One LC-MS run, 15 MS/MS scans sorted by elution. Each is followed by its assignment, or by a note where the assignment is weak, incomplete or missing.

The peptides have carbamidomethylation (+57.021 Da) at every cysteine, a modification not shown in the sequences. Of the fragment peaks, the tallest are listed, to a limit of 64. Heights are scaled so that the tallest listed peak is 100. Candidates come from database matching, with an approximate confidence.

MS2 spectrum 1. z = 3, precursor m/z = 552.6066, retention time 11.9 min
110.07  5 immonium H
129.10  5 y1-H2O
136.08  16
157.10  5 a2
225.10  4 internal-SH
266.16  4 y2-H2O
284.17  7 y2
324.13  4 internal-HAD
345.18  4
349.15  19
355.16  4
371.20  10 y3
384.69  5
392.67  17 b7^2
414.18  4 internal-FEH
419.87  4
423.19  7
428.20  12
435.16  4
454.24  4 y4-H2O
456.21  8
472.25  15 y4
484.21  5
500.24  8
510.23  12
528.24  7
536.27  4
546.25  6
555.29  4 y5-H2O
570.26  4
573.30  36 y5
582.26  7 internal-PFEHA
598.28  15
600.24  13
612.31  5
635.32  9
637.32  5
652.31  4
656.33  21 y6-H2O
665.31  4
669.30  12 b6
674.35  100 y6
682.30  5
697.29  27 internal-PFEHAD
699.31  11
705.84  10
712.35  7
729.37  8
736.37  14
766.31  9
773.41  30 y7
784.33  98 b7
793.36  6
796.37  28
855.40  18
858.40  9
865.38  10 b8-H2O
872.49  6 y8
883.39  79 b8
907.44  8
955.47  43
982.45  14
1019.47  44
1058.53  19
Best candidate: SPFEHADVVTTTSHK
Probability correct: 99%

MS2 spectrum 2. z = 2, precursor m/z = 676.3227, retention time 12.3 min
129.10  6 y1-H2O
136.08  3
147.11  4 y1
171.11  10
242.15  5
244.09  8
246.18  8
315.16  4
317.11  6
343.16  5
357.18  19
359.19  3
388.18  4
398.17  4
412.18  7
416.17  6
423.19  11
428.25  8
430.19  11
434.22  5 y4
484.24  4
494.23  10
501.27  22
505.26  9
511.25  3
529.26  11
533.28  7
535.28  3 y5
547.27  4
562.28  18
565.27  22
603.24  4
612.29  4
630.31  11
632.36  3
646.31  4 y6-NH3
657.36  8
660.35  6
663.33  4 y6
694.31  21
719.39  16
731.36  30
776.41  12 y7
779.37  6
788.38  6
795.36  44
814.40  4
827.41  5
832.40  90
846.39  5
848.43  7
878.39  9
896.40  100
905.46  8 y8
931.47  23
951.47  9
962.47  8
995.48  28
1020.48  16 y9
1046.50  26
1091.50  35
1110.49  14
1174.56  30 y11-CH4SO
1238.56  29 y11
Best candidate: LAM(+15.99)DELQTASEK
Probability correct: 90%

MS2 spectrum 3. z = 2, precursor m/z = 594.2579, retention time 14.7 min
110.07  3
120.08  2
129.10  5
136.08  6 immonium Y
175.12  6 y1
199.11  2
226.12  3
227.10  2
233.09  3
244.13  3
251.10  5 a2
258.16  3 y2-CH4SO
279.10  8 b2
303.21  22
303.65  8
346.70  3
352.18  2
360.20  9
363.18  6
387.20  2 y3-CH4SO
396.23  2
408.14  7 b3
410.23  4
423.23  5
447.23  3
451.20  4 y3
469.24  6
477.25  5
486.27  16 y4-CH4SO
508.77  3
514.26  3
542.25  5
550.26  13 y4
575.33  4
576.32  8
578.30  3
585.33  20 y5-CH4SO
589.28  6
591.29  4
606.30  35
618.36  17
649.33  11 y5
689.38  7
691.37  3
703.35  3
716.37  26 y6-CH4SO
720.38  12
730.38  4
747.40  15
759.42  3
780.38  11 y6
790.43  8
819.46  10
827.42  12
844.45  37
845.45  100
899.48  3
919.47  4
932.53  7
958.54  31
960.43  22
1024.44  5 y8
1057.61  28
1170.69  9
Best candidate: YDEMVVEM(+15.99)R
Probability correct: 90%

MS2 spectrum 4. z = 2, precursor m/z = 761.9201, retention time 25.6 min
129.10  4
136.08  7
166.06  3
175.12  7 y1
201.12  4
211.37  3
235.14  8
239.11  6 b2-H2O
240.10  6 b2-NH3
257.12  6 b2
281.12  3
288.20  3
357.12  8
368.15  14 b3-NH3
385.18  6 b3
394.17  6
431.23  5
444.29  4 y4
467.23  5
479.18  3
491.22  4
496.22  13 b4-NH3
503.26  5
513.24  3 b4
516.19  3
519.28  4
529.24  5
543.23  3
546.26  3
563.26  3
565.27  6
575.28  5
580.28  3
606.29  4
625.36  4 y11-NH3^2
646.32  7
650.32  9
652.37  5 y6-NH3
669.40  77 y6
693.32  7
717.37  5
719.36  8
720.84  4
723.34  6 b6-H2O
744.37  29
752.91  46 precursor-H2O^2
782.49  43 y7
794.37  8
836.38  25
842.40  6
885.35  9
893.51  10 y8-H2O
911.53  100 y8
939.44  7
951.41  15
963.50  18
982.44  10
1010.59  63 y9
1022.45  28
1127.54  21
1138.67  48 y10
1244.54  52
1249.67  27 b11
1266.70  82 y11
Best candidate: QQQQVELPQGIVR
Probability correct: 99%

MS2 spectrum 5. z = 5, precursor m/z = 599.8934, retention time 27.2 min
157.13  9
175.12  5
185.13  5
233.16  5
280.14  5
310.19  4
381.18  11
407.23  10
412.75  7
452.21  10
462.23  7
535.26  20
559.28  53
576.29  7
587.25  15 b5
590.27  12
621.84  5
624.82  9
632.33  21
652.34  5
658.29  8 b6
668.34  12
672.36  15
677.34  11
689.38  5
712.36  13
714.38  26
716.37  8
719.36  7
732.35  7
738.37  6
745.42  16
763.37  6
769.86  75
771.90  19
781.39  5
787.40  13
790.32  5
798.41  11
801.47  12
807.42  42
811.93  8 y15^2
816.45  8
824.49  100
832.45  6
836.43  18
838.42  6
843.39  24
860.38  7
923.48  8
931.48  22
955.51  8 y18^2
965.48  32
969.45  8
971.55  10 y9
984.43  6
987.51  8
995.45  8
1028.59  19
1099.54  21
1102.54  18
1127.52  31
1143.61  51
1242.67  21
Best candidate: SAHYQAQNDATGESKDLAHQGLDLIQGK
Probability correct: 60%

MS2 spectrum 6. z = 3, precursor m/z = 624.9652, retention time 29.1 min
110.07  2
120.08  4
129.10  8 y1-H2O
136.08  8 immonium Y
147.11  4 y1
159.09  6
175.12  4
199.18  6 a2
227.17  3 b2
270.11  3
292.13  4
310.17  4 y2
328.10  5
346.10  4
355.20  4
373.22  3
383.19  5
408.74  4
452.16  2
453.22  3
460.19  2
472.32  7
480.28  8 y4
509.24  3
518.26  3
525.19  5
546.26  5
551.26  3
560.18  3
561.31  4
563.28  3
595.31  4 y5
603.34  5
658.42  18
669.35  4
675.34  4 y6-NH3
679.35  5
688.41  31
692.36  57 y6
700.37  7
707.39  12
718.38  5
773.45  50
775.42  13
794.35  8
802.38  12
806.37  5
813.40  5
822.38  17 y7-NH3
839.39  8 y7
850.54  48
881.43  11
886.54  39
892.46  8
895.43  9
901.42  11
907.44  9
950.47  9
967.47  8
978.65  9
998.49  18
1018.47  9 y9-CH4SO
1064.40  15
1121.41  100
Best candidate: IIYQCLNEM(+15.99)PDGLYK
Probability correct: 99%

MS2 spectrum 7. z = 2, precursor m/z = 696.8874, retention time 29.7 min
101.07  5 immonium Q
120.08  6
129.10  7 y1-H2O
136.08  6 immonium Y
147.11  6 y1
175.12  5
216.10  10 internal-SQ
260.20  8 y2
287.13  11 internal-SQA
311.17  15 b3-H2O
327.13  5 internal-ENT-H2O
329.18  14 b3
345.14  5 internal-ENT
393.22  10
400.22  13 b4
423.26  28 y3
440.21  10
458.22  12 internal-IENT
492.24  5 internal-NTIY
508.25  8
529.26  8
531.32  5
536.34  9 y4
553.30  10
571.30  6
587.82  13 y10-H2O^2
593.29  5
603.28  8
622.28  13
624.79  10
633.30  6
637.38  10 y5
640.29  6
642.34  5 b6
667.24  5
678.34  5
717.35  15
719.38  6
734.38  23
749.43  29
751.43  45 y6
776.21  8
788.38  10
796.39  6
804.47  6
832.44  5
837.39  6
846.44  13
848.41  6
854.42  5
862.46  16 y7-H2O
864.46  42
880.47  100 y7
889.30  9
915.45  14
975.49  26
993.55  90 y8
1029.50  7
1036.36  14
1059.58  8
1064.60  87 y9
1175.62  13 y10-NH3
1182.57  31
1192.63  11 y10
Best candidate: LSQAIENTIYLK
Probability correct: 99%

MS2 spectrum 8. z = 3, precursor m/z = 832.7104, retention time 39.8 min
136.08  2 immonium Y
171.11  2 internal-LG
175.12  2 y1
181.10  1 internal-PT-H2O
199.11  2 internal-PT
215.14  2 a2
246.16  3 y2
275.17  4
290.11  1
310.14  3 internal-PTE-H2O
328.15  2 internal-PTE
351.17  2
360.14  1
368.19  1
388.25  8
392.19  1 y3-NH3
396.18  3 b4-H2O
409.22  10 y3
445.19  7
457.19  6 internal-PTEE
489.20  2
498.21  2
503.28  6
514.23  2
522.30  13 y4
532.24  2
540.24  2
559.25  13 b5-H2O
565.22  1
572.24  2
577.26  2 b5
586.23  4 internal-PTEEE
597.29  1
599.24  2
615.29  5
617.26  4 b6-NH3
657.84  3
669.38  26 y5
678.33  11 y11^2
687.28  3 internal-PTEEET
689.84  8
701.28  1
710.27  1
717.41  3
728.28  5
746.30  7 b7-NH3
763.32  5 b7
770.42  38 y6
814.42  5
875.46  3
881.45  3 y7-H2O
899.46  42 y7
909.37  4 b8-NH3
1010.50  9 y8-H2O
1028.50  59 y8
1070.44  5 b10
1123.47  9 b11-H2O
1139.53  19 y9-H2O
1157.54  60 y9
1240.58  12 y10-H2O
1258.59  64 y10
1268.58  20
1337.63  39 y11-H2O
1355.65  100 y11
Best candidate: ELGNYGEYSGAPTEEETFLYAR
Probability correct: 99%

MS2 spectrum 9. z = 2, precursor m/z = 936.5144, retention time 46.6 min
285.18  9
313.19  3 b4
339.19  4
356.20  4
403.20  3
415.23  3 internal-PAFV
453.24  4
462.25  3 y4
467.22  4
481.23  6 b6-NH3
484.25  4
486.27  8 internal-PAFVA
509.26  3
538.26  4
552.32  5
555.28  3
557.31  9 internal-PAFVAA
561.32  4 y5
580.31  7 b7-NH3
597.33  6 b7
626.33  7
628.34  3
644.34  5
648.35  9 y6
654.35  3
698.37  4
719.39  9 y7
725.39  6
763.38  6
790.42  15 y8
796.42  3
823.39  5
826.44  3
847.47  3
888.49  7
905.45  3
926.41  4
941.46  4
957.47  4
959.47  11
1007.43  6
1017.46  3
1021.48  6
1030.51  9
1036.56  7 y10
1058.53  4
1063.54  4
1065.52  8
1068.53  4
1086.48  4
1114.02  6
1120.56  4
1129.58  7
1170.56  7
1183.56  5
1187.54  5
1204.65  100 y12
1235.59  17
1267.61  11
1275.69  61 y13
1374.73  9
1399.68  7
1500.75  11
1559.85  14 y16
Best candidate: AAGIANVAPAFVAASVTDVK
Probability correct: 90%

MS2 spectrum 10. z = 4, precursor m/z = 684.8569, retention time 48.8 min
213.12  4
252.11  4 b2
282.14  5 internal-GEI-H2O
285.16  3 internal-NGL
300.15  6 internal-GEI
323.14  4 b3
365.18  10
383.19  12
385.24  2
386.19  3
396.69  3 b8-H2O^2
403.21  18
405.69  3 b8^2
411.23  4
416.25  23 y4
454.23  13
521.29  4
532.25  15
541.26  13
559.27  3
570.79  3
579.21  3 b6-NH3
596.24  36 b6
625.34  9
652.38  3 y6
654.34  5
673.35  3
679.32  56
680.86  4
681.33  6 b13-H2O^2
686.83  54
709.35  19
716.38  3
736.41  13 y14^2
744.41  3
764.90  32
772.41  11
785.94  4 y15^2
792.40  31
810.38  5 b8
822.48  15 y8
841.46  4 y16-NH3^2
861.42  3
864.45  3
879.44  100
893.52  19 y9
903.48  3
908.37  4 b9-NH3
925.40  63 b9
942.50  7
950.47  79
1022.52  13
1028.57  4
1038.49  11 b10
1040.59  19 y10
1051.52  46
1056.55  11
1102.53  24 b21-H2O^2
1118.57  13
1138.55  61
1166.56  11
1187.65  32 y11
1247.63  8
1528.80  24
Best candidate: NHASGEITDLQVNGLFFAIGHVPATK
Probability correct: 99%

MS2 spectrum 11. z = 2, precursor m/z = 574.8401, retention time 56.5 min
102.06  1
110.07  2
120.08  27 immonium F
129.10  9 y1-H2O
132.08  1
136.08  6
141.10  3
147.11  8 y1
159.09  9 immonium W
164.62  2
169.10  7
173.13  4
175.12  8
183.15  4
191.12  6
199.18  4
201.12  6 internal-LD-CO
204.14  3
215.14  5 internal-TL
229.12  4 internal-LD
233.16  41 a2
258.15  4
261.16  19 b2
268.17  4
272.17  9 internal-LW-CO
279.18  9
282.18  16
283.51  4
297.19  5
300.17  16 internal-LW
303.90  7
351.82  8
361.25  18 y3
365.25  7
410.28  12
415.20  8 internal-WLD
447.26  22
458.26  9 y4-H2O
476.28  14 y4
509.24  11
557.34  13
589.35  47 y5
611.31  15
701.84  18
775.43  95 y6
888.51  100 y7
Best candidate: IFLWLDTLK
Probability correct: 99%

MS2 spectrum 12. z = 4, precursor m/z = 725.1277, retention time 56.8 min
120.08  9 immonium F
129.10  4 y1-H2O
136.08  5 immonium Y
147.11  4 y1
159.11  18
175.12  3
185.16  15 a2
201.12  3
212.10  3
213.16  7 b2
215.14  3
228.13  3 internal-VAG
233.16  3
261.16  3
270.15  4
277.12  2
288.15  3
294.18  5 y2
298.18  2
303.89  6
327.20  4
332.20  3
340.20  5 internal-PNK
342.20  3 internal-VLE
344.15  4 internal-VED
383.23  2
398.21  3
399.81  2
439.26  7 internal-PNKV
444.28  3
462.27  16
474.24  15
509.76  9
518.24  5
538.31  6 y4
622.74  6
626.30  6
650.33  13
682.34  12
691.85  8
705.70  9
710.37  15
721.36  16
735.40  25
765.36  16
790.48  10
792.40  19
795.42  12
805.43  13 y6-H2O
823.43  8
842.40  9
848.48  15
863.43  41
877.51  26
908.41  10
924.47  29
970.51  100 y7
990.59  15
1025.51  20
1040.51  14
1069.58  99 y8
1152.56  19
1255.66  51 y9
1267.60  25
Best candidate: LVAGDPNKVLEVEDYWVFERPFFK
Probability correct: 90%

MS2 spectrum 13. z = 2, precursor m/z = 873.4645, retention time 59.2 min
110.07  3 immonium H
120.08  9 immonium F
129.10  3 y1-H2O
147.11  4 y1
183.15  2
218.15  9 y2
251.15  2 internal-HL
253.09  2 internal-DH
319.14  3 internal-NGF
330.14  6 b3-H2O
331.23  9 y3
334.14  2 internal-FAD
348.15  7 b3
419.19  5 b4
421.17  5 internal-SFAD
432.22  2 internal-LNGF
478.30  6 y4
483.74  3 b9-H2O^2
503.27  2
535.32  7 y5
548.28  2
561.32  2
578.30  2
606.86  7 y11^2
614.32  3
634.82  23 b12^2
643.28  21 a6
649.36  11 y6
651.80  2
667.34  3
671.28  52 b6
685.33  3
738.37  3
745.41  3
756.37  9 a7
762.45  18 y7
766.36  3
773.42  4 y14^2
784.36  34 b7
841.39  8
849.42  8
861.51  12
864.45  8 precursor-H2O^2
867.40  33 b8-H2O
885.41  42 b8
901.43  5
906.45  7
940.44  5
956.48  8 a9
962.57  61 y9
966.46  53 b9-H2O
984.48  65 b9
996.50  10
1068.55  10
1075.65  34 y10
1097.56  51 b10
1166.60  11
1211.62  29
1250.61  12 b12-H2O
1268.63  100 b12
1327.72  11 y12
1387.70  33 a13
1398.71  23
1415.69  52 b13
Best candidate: (+42.01)-ASFADHLTVLNGFLAK
Probability correct: 99%

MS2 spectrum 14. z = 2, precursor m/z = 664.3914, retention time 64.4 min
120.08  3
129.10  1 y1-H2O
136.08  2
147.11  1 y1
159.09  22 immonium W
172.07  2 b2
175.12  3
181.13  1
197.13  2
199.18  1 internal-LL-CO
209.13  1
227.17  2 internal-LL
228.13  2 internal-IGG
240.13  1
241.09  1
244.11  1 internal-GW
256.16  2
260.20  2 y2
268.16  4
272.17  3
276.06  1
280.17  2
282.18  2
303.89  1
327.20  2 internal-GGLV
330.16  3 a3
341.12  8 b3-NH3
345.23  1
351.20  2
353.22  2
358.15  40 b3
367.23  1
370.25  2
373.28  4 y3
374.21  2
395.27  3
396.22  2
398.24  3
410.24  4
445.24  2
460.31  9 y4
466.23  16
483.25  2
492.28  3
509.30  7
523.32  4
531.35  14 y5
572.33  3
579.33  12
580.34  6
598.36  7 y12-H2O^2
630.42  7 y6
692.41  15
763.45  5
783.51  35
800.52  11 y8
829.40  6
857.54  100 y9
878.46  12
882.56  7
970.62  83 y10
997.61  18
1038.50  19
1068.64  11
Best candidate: NGWIGGLVASLLK
Probability correct: 99%

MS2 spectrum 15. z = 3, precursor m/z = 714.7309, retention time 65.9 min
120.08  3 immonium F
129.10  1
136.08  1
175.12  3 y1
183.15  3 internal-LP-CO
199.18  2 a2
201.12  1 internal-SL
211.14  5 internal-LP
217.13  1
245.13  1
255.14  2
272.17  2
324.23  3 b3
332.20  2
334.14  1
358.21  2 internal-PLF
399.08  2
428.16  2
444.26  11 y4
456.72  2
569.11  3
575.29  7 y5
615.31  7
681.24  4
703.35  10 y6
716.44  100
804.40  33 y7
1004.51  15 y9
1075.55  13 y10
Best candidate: LLPLLPLFCASLTQMPTAR
Probability correct: 90%

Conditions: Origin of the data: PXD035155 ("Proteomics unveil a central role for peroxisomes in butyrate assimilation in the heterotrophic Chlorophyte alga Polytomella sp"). Sample organism: Polytomella sp. SAG 198.80. The study asks which metabolic pathways let the non-photosynthetic green alga Polytomella sp. assimilate butyrate, a volatile fatty acid found in dark fermentation effluents. Cells were grown on acetate or butyrate at 1 gC/L, sampled in exponential phase and compared by label-free quantitative proteomics, with three biological replicates per carbon source. Experimental condition: strain: SAG 198.80; material: cells; medium: HBP medium with butyrate (1 gC/L); time: exponential growth phase. Proteins were cut into peptides with trypsin. Instrument used: Q Exactive HF.